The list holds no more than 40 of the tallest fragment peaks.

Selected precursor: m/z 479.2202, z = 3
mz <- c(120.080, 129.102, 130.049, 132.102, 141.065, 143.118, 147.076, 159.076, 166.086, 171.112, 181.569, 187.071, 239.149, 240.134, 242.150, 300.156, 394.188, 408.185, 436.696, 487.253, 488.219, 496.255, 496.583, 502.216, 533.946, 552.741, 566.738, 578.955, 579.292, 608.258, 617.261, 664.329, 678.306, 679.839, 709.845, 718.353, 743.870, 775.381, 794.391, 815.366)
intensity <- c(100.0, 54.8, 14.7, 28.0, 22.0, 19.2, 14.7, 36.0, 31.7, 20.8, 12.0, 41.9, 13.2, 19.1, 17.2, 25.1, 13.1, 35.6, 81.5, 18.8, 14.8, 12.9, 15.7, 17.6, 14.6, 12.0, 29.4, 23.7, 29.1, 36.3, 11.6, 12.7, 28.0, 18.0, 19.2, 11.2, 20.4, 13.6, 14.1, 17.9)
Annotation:
mz,ion
132.102,y1 +L
678.306,b5
815.366,b6 +H
408.185,b6++
436.696,b7++ +G
502.216,b8++ +M
566.738,b9++ +E
617.261,b10++ +T
608.258,b10-H2O++
120.080,immonium F
Possible sequences:
1. RMFNEHGMETAL (0.99)
PTMs: none; Explained intensity: 39%; Cleavages seen: 7 of 11; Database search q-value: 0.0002; Protein: Phosphatidylinositol 4-kinase alpha (PI4KA, P42356)

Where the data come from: The sample material stems from Homo sapiens. Digest: chymotrypsin. MS/MS on Orbitrap Eclipse, fragmentation by HCD.